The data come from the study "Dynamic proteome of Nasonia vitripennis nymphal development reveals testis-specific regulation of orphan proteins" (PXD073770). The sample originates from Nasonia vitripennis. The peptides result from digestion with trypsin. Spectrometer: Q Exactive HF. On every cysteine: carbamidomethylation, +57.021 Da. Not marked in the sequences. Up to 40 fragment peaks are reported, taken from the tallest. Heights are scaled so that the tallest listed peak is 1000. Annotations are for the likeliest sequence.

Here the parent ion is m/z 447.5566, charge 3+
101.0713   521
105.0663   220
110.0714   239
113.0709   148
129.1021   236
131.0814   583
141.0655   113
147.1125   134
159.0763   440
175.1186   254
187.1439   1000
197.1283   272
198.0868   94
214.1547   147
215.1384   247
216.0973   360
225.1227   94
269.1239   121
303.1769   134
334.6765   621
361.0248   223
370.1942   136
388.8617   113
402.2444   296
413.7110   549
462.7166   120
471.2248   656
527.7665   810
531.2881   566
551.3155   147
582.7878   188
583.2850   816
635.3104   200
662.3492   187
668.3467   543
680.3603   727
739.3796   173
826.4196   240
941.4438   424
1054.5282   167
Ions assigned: 583.29 is y10-NH3++, 527.77 is y9++, 471.22 is y8++, 334.68 is y5++, 131.08 is a2, 531.29 is y4, 413.71 is y7++, 668.35 is y5, 101.07 is immonium Q, 159.08 is b2, 941.44 is y8, 216.10 is int(SQ), 402.24 is y3, 175.12 is y1, 826.42 is y7, 110.07 is immonium H, 635.31 is y11++, 582.79 is y10-H2O++, 739.38 is y6, 1054.53 is y9, 370.19 is y6++, 303.18 is y2, 269.12 is b3-H2O, 141.07 is b2-H2O, 198.09 is int(SQ-H2O)
Candidate peptides:
1. ASQLDSAHEVQR	0.99
Chemical formula: C54H89N19O21
Explained intensity: 70%
Neutral mass: 1339.648 Da